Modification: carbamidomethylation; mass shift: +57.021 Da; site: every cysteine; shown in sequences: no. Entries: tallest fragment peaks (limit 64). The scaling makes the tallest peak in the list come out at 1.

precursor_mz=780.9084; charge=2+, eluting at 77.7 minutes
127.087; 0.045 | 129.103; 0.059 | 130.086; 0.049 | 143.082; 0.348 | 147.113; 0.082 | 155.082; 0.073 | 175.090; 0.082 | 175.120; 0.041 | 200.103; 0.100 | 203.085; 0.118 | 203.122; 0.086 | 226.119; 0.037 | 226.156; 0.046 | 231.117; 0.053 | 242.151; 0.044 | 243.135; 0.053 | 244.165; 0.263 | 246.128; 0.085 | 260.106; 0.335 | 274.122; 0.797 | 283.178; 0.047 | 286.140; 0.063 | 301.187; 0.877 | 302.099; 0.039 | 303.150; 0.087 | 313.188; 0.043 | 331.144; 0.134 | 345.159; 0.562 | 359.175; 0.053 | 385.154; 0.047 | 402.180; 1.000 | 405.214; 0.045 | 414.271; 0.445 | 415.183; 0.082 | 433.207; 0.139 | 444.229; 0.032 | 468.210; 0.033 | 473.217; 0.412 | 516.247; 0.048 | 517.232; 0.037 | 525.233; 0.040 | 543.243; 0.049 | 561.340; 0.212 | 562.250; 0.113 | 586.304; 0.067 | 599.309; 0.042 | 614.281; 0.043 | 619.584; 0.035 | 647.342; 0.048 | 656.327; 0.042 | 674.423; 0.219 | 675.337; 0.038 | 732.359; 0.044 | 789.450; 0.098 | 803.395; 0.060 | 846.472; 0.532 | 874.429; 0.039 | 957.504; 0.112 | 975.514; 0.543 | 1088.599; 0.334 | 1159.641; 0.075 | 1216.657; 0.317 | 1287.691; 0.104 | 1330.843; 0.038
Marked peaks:
y1	147.113
y2	244.165
y3	301.187
y4	414.271
y5	561.340
y6	674.423
y7	789.450
y8	846.472
y9	975.514
y10	1088.599
y11	1159.641
y12	1216.657
y13	1287.691
b1	143.082
b2	274.122
b3	345.159
b4	402.180
b5	473.217
b6	586.304
y1-H2O	129.103
y1-NH3	130.086
y2-H2O	226.156
y3-H2O	283.178
y9-H2O	957.504
a2	246.128
GP-CO internal	127.087
GP internal	155.082
MA-CO internal	175.090
AGA internal	200.103
MA internal	203.085
GAL internal	242.151
LE internal	243.135
MAG internal	260.106
GDI internal	286.140
EGD internal	302.099
AGAL internal	313.188
MAGA internal	331.144
LEGD internal	415.183
GDIF internal	433.207
What it could be:
1) [Carbamyl]-VMAGALEGDIFIGPK 0.65
2) [Carbamyl]-VMAGALEGDLFIGPK 0.35
Neutral mass: 1559.802 Da

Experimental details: The sample derives from Homo sapiens. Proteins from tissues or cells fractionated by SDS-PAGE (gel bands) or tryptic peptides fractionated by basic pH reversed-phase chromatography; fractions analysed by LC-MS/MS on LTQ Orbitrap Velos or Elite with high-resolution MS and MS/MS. The sample: clinical group: histologically normal; time: adult; material: CD4+ T cells; extract: basic reversed-phase peptide fractionation; method: basic reversed-phase fractionation, LTQ Orbitrap Elite; fraction: 16. Proteolysis: trypsin. Peptides were fragmented with HCD.